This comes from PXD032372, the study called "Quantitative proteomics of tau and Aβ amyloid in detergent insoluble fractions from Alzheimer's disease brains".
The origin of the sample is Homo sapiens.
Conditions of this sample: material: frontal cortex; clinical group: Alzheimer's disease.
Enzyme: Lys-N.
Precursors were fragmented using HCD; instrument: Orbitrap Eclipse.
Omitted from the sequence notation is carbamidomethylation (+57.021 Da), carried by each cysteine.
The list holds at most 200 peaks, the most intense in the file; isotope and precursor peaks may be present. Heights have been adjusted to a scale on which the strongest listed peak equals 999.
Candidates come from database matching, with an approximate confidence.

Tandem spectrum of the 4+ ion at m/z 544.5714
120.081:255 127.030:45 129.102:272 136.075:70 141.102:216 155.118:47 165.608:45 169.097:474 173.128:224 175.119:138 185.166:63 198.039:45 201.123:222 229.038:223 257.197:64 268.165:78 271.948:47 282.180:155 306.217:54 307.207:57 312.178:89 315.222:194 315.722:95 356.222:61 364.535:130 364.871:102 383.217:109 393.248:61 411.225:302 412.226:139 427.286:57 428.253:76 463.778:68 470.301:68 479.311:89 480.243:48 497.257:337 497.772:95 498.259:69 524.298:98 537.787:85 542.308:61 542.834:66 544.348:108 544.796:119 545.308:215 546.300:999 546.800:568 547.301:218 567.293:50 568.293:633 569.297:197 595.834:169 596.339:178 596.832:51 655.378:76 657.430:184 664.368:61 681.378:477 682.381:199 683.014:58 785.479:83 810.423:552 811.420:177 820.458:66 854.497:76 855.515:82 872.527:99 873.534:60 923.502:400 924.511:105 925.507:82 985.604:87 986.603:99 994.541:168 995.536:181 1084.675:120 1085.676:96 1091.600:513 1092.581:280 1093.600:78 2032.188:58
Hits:
  KKISSIQSIVPALEIANAHR: 99%
Calculated mass: 2174.2535 Da; Bonds covered: 15 of 19; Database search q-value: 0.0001; Protein's organism: Homo sapiens
Ions assigned: 129.102 [b2++], 141.102 [internal PA-CO], 169.097 [internal PA], 173.128 [internal IS-CO], 175.119 [y1+], 201.123 [internal IS], 257.197 [b2+], 268.165 [internal VPA], 282.180 [internal PAL], 312.178 [y2+], 364.535 [y10+++], 364.871 [y10+++ M+1], 383.217 [y3+], 393.248 [b7++], 411.225 [internal PALE], 412.226 [internal PALE M+1], 428.253 [b8-NH3++], 497.257 [y4+], 497.772 [y9++], 498.259 [y4+ M+1], 537.787 [y10-NH3++], 542.834 [b10++], 546.300 [y10++], 546.800 [y10++ M+1], 547.301 [y10++ M+2], 568.293 [y5+], 569.297 [y5+ M+1], 595.834 [y11++], 596.339 [y11++ M+1], 657.430 [b6+], 681.378 [y6+], 682.381 [y6+ M+1], 785.479 [b7+], 810.423 [y7+], 811.420 [y7+ M+1], 854.497 [b8-H2O+], 872.527 [b8+], 873.534 [b8+ M+1], 923.502 [y8+], 924.511 [y8+ M+1], 925.507 [y8+ M+2], 985.604 [b9+], 986.603 [b9+ M+1], 994.541 [y9+], 995.536 [y9+ M+1], 1084.675 [b10+], 1085.676 [b10+ M+1], 1091.600 [y10+]